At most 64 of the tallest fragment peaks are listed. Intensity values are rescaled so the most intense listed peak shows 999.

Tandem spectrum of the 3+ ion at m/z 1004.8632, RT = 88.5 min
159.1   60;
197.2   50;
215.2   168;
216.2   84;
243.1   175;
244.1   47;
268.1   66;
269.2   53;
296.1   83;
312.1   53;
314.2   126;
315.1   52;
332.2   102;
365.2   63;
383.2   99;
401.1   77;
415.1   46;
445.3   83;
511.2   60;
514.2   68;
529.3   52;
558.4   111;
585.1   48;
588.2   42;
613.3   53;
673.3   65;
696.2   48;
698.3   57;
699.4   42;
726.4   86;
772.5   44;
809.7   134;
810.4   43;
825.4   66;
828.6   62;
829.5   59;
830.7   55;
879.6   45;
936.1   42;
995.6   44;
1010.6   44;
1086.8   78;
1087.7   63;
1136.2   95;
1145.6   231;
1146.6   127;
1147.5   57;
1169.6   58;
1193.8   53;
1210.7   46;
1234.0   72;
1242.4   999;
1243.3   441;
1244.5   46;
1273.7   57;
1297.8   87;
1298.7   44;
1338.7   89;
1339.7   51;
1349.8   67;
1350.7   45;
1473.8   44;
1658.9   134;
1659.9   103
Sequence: unassigned
Measured neutral mass: 3011.568 Da

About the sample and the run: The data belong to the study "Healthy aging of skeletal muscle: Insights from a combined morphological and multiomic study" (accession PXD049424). organism=Homo sapiens. The sample: material: skeletal muscle biopsy; clinical group: healthy (no neuromuscular disorder); extract: whole tissue protein lysate, tryptic digest. Proteins were proteolysed with trypsin. Note that the data were acquired on Orbitrap Fusion Lumos with HCD fragmentation. Fragment tolerance: 0.5 m/z.